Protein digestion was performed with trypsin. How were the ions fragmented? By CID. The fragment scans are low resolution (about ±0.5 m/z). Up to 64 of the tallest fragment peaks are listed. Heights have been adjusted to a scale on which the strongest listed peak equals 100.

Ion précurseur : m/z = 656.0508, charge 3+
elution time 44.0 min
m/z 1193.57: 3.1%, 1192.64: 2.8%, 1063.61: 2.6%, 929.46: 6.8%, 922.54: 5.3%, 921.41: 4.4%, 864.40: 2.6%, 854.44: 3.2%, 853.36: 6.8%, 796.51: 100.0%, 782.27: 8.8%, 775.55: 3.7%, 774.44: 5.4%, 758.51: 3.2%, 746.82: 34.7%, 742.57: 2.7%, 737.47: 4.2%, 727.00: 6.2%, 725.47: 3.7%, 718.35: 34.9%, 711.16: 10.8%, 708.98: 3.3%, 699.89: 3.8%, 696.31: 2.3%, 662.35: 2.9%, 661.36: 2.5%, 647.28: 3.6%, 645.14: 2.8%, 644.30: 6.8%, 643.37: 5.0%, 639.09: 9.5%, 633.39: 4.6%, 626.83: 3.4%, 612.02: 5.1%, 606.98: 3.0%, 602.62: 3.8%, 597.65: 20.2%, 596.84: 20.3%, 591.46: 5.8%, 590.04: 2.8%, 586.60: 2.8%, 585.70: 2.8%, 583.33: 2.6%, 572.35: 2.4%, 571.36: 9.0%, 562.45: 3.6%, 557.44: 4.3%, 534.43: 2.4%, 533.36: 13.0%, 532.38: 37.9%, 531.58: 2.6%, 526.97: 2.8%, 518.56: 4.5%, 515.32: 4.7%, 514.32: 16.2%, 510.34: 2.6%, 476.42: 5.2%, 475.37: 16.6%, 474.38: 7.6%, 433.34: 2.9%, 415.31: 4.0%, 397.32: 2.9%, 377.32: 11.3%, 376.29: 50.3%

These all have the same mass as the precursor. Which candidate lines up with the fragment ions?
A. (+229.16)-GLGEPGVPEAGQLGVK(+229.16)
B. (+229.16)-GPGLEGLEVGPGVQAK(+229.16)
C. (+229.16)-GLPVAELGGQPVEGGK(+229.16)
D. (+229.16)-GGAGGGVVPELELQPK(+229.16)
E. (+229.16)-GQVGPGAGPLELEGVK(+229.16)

Candidate E: (+229.16)-GQVGPGAGPLELEGVK(+229.16). Tally of matched b and y ions: 8 for A, 3 for B, 6 for C, 4 for D and 16 for E.

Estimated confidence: 0.99
Peaks accounted for:
mz,ion
376.29,y1+
475.37,y2+
532.38,y3+
661.36,y4+
774.44,y5+
557.44,y8++
727.00,y13++
415.31,b2+
514.32,b3+
571.36,b4+
725.47,b6+
796.51,b7+
1063.61,b10+
1192.64,b11+
596.84,b11++
718.35,b13++
746.82,b14++
643.37,y4-H2O+
377.32,y1+ iso1
476.42,y2+ iso1
533.36,y3+ iso1
572.35,b4+ iso1